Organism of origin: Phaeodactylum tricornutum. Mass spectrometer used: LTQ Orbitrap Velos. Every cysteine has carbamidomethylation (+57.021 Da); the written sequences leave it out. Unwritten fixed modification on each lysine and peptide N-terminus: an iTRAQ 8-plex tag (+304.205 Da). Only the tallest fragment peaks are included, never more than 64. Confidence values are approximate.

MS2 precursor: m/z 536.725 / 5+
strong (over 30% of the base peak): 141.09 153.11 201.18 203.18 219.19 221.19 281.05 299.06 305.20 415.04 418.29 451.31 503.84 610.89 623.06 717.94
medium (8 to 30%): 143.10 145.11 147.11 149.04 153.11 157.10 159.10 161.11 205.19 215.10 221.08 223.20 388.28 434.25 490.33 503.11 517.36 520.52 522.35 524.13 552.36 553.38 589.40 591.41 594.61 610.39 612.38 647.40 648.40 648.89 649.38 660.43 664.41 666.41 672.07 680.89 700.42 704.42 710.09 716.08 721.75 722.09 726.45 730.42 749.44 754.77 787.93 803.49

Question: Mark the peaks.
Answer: 418.29 is b1; 451.31 is y1; 503.84 is b4++; 610.89 is b6++; 623.06 is b9+++; 717.94 is b8++; 666.41 is y3; 552.36 is y2; 787.93 is y8++; 722.09 is y11+++ M+1; 589.40 is int(VGK); 680.89 is y6++; 553.38 is b5++; 704.42 is int(GKVD); 648.40 is y3-H2O; 660.43 is b7++; 672.07 is b10+++; 710.09 is b11+++; 157.10 is int(VG); 517.36 is b2; 647.40 is int(KVD); 749.44 is y4-CH4SO; 490.33 is int(GK); 754.77 is y12+++; 721.75 is y11+++; 648.89 is y6-CH4SO++; 730.42 is y7++; 649.38 is y3-NH3; 215.10 is int(VD)

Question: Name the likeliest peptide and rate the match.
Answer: IVGKVDVDKM(ox)NTK (99%)

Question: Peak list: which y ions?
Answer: y1, y2, y3, y6, y7, y8, y11 and y12.